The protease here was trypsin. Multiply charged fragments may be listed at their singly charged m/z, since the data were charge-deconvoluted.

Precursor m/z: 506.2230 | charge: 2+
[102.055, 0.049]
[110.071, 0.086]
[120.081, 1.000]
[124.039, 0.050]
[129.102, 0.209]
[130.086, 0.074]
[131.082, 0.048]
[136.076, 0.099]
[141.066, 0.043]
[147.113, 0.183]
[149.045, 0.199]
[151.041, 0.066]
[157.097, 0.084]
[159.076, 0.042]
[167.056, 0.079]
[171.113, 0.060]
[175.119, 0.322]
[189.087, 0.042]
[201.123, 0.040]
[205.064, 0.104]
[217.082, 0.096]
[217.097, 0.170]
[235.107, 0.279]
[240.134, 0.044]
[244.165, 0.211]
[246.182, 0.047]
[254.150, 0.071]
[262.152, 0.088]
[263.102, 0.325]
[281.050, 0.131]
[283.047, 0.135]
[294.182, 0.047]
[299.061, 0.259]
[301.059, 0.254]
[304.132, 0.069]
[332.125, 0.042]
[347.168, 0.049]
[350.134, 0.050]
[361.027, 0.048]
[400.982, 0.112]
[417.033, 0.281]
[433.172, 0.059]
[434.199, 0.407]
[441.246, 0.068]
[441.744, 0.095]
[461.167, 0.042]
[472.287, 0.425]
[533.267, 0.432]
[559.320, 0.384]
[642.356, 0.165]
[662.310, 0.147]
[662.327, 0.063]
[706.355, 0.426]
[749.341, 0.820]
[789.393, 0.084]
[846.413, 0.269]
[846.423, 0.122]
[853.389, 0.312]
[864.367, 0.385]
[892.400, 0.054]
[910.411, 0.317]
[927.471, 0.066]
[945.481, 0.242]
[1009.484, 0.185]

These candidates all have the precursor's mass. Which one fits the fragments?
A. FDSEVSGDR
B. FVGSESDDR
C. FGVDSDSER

Answer: A
Matched b and y fragment ions: 9 for A, 2 for B and 2 for C.

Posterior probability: 99%
Peak assignments: immonium E 102.055, immonium F 120.081, y1+ 175.119, a2+ 235.107, b2+ 263.102, b3-H2O+ 332.125, y3+ 347.168, b3+ 350.134, y4+ 434.199, b4-H2O+ 461.167, y5+ 533.267, y6+ 662.310, y7+ 749.341, y8+ 864.367